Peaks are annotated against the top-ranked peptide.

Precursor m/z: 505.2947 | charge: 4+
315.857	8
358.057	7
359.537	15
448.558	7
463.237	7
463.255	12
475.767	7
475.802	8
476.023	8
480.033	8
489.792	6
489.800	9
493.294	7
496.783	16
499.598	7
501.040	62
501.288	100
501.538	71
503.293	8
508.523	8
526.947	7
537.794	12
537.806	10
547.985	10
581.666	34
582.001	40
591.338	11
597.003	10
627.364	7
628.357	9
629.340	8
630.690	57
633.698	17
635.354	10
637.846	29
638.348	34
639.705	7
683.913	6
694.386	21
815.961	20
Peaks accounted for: precursor-NH3^4+ 13C at 501.288 | precursor-NH3^4+ 13C2 at 501.538 | precursor-NH3^4+ at 501.040 | y15^3+ at 630.690 | y14^3+ 13C at 582.001 | y10^2+ 13C at 638.348 | y14^3+ at 581.666 | y10^2+ at 637.846 | y11^2+ at 694.386 | b15^3+ at 633.698 | y11^3+ at 463.255 | y8^2+ at 537.806 | b13^3+ at 547.985 | y7^3+ at 315.857 | b4 at 503.293 | y10-NH3^2+ at 629.340
What it could be:
1. KFLNKLAEERRQKKET: 0.99
PTMs: none
Chemical formula: C88H152N28O26
Cleavages seen: 9 of 15
Protein match: Matrin-3 (Matr3, Q8K310)
Protein positions: 831-846
Protein's organism: Mus musculus
Measured neutral mass: 2017.150 Da
Order taken from the database: L3-N4, A7-E8, R10-K13, K14-E15

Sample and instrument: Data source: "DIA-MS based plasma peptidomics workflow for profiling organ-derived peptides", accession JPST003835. The analysed material came from Mus musculus. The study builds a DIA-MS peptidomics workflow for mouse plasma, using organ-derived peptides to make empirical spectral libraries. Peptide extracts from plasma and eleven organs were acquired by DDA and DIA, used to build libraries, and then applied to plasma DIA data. Sample details: material: cerebellum; extract: endogenous peptide extract. Undigested sample; no protease applied. The measurements were made on timsTOF HT.